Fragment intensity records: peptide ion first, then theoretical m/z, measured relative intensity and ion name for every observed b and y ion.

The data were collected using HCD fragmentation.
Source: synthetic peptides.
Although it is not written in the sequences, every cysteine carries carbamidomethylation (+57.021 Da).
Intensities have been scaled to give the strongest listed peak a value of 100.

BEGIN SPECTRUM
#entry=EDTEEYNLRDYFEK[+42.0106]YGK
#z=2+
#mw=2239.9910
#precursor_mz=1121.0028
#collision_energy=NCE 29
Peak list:
	367.198 [100] = y3
	204.134 [79] = y2
	537.303 [57] = y4
	998.968 [42] = y15++
	1704.702 [27] = b13
	666.346 [23] = y5
	1265.528 [19] = b10
	147.113 [18] = y1
	976.477 [17] = y7
	819.402 [15] = y12++
	883.923 [15] = y13++
	1874.808 [13] = b14
	1091.504 [12] = y8
	813.414 [11] = y6
	1575.660 [11] = b12
	604.210 [10] = b5
	1247.605 [10] = y9
	1428.591 [10] = b11
	1474.733 [8] = y11
	346.124 [5] = b3
	475.167 [5] = b4
	937.908 [5] = b14++
	948.444 [5] = y14++
	1150.501 [5] = b9
	245.077 [4] = b2
	1360.690 [4] = y10
END SPECTRUM

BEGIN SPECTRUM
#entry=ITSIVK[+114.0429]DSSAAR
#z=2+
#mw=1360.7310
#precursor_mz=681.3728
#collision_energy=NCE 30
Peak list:
	947.490 [100] = y8
	848.422 [97] = y7
	606.284 [56] = y6
	1147.607 [52] = y10
	474.249 [40] = y8++
	574.307 [37] = y10++
	624.831 [33] = y11++
	491.257 [27] = y5
	1060.575 [24] = y9
	215.139 [21] = b2
	530.791 [17] = y9++
	302.171 [15] = b3
	424.715 [12] = y7++
	415.255 [10] = b4
	1248.654 [9] = y11
	175.119 [8] = y1
	404.225 [8] = y4
	756.461 [6] = b6
	246.156 [5] = y2
	317.193 [5] = y3
	514.324 [5] = b5
	871.488 [3] = b7
END SPECTRUM

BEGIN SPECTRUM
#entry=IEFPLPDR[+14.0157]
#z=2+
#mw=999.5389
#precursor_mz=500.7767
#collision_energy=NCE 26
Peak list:
	611.351 [100] = y5
	243.134 [79] = b2
	379.713 [61] = y6++
	758.420 [49] = y6
	306.179 [27] = y5++
	401.214 [17] = y3
	390.202 [10] = b3
	514.298 [9] = y4
	887.462 [8] = y7
	189.135 [5] = y1
	257.653 [1] = y4++
END SPECTRUM

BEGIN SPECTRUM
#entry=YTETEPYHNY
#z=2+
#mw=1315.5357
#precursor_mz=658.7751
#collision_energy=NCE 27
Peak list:
	693.299 [100] = y5
	1052.432 [59] = y8
	923.389 [45] = y7
	265.118 [39] = b2
	1153.480 [31] = y9
	433.183 [28] = y3
	822.342 [17] = y6
	495.209 [8] = b4
	596.246 [8] = y4
	296.124 [7] = y2
	394.161 [7] = b3
	568.238 [7] = b9++
	347.153 [6] = y5++
	624.251 [4] = b5
	1135.469 [4] = b9
	182.081 [3] = y1
	577.243 [3] = y9++
	1021.426 [3] = b8
END SPECTRUM